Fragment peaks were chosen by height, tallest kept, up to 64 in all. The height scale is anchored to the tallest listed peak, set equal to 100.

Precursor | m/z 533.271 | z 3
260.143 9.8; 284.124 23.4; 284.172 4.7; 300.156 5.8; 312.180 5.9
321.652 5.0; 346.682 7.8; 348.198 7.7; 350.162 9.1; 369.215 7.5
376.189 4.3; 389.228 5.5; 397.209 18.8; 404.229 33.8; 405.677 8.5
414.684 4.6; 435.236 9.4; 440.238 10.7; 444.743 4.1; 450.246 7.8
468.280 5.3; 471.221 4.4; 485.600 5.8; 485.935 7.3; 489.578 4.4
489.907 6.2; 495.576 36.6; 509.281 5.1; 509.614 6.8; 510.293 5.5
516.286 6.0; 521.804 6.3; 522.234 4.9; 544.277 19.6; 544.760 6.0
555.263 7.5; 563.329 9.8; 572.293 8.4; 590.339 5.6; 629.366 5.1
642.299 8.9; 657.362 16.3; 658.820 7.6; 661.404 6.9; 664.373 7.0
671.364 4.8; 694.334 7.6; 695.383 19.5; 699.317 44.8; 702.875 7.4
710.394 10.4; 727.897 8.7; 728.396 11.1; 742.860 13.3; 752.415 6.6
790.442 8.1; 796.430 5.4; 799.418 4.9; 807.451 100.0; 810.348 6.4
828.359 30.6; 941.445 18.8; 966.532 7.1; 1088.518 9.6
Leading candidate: IPADLFLEGSDQHR, probability 99%
Mods: none; Molecular formula: C70H108N20O23; Intensity explained: 47%; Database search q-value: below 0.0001; From protein: Isoleucine--tRNA ligase (ileS, A0AAE6FV03); Residues: 592-605; Precursor neutral mass: 1596.791 Da; Residues the ladder does not order: H13-R14
Peak assignments:
y2 +HR 312.18
y3 +Q 440.24
y4 +D 555.26
y5 +S 642.30
y5²⁺ 321.65
y6 +G 699.32
y6²⁺ 350.16
y7 +E 828.36
y7²⁺ 414.68
y8 +L 941.45
y8²⁺ 471.22
y9 +F 1088.52
y9²⁺ 544.76
y11²⁺ +DL 658.82
y12²⁺ +A 694.33
y13²⁺ +P 742.86
y13³⁺ 495.58
b4 397.21
b5 +L 510.29
b6 +F 657.36
y7-H2O 810.35
y7-H2O²⁺ 405.68
a4 369.22
a6 629.37
internal-PAD 284.12
internal-ADL 300.16
internal-PADLF 544.28
Likely co-fragmented peptide: DLFSTAYQVHPYR, charge 3, m/z 532.93; its peaks: b3 376.19, y3 435.24, y4 572.29, y5 671.36, y6 799.42

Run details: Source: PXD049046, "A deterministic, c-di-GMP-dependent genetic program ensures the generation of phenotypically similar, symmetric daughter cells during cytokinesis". Species sampled: Myxococcus xanthus. Sample details: material: cells; treatment: biotin 100 µM and cephalexin 35 µg/ml; time: 4 h; medium: 1% CTT liquid medium; extract: streptavidin enrichment of biotinylated proteins, on-bead tryptic digest. Proteins were cut into peptides with trypsin. Note that the data were acquired on Orbitrap Exploris 480 with HCD fragmentation.